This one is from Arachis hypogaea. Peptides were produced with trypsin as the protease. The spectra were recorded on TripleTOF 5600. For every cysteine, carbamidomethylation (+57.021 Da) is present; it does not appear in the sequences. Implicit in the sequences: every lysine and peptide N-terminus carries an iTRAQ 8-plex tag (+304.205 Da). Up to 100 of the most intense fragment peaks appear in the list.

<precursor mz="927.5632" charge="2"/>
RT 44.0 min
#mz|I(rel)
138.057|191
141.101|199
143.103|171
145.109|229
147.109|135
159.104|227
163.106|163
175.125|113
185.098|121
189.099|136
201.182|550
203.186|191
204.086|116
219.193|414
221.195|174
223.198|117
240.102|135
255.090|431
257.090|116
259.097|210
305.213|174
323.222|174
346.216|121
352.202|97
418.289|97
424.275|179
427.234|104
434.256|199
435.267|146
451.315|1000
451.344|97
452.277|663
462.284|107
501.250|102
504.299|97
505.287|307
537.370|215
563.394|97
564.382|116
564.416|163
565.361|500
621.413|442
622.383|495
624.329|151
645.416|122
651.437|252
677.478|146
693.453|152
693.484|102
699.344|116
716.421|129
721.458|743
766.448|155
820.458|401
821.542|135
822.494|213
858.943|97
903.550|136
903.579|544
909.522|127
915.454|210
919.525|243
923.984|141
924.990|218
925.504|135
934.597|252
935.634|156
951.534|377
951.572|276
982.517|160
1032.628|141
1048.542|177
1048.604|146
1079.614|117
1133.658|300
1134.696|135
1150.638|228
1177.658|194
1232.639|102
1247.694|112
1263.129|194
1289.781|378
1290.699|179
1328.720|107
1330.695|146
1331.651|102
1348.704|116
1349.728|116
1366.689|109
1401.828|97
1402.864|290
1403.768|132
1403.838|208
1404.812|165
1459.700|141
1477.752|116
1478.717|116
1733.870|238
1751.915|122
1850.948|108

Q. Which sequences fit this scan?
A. FLGVTEPELLK - 0.99

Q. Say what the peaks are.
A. [(451.32, "y1"), (721.46, "b4"), (452.28, "b1"), (903.58, "y5"), (565.36, "b2"), (622.38, "b3"), (1289.78, "y9"), (951.53, "b6"), (1133.66, "y7"), (1402.86, "y10"), (537.37, "a2"), (822.49, "b5"), (1177.66, "b8"), (1290.70, "b9"), (305.21, "cleaved tag"), (693.45, "a4"), (677.48, "y3"), (1048.60, "b7"), (1032.63, "y6")]

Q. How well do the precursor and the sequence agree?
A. The theoretical value, m/z 927.5635, yields a relative error of -0.3 ppm.

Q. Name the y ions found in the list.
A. y1, y3, y5, y6, y7, y9 and y10.